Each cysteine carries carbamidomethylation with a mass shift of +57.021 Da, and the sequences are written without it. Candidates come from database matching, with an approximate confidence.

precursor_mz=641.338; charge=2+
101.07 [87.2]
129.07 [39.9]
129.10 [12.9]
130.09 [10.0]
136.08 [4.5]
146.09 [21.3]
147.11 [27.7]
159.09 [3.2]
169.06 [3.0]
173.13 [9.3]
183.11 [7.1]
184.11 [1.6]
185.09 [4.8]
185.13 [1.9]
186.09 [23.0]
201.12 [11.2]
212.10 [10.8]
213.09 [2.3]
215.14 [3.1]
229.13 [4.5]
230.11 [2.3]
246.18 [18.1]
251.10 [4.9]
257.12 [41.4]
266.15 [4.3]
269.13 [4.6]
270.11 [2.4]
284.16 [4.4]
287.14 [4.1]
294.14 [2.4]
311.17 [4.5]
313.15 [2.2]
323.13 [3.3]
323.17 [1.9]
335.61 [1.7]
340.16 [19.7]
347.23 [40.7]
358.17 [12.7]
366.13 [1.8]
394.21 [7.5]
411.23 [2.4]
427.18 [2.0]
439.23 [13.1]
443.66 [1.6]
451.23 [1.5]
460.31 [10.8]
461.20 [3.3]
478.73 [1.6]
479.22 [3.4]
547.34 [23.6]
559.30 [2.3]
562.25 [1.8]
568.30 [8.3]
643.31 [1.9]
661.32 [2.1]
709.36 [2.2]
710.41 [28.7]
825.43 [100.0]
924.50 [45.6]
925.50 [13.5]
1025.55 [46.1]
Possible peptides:
#1 AGQTVDYSITVK (confidence 99%)
Modified residues: none
Calculated mass: 1280.6612 Da
Cleavages seen: 10 of 11
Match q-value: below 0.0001
From protein: Ammonia monooxygenase subunit B (amoB, A0A060HVN7)
Residues: 107-118
Precursor neutral mass: 1280.661 Da
Order not fixed by the main ion series: A1-G2
Peak annotations:
101.07 [87.2] <a2>
129.07 [39.9] <b2>
129.10 [12.9] <y1-H2O>
130.09 [10.0] <y1-NH3>
136.08 [4.5] <Imm-Y>
146.09 [21.3] <unknown>
147.11 [27.7] <y1>
159.09 [3.2] <unknown>
169.06 [3.0] <unknown>
173.13 [9.3] <internal TV-CO>
183.11 [7.1] <internal TV-H2O>
184.11 [1.6] <unknown>
185.09 [4.8] <unknown>
185.13 [1.9] <unknown>
186.09 [23.0] <internal GQ>
201.12 [11.2] <internal TV>
212.10 [10.8] <internal QT-H2O>
213.09 [2.3] <unknown>
215.14 [3.1] <internal IT>
229.13 [4.5] <a3>
230.11 [2.3] <internal QT>
246.18 [18.1] <y2>
251.10 [4.9] <unknown>
257.12 [41.4] <b3>
266.15 [4.3] <unknown>
269.13 [4.6] <internal GQT-H2O>
270.11 [2.4] <unknown>
284.16 [4.4] <unknown>
287.14 [4.1] <internal GQT>
294.14 [2.4] <unknown>
311.17 [4.5] <unknown>
313.15 [2.2] <unknown>
323.13 [3.3] <unknown>
323.17 [1.9] <unknown>
335.61 [1.7] <unknown>
340.16 [19.7] <b4-H2O>
347.23 [40.7] <y3>
358.17 [12.7] <b4>
366.13 [1.8] <internal DYS>
394.21 [7.5] <unknown>
411.23 [2.4] <unknown>
427.18 [2.0] <unknown>
439.23 [13.1] <b5-H2O>
443.66 [1.6] <unknown>
451.23 [1.5] <unknown>
460.31 [10.8] <y4>
461.20 [3.3] <unknown>
478.73 [1.6] <unknown>
479.22 [3.4] <internal TVDY>
547.34 [23.6] <y5>
559.30 [2.3] <unknown>
562.25 [1.8] <unknown>
568.30 [8.3] <y10-H2O²⁺>
643.31 [1.9] <unknown>
661.32 [2.1] <unknown>
709.36 [2.2] <unknown>
710.41 [28.7] <y6>
825.43 [100.0] <y7>
924.50 [45.6] <y8>
925.50 [13.5] <unknown>
1025.55 [46.1] <y9>

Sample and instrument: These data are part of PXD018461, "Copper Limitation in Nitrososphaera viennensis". The biological source of the sample is Nitrososphaera viennensis EN76. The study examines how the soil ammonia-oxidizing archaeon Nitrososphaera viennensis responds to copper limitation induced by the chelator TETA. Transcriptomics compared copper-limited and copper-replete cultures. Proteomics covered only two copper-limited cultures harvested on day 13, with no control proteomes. The sample: strain: EN76; material: cells; treatment: copper limitation (TETA chelator); time: 13 days; extract: TRIzol protein extract. Enzymatic digestion was performed using trypsin. The instrument in this experiment was Q Exactive Plus. Charge deconvolution was applied to those fragments whose charge was readable.